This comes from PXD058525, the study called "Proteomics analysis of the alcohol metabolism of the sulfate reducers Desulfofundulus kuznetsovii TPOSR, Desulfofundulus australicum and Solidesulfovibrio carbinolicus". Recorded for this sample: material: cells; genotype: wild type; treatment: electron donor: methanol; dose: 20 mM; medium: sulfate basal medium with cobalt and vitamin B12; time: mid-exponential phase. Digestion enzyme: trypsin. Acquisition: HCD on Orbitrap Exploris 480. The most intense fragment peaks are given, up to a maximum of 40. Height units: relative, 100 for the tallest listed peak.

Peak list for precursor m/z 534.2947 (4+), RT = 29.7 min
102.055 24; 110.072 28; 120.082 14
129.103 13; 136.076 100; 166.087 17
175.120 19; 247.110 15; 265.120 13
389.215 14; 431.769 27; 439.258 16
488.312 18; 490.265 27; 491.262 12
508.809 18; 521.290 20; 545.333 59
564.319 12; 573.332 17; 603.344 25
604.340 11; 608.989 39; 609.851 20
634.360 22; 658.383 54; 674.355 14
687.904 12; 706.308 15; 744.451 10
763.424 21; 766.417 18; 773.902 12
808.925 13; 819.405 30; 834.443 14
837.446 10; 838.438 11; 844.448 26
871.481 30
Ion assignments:
ion	m/z
E immonium	102.055
H immonium	110.072
Y immonium	136.076
y1	175.120
y7++	431.769
y11+++	439.258
y8++	488.312
y9++	545.333
y16+++	608.989
y10++	609.851
y11++	658.383
y18+++	674.355
y14++	808.925
b8	819.405
y15++	844.448
Ranking: {"IPVHAADDPENIVGIVYRR": "99%"}
Molecular formula: C95H152N28O28; Theoretical neutral mass: 2133.1331 Da; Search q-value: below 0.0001; Source protein: HlyC/CorC family transporter (C3Y92_10840, A0A4P6HKJ2); Position in protein: 229-247; Residues whose order the peaks leave open: P2-V3, A6-D8, V13-R18
Probably mixed in: HVGAVGLEAYLTGQGK, charge 3, m/z 533.96; its peaks: y4 389.215, y5 490.265, b6 521.290, y7 766.417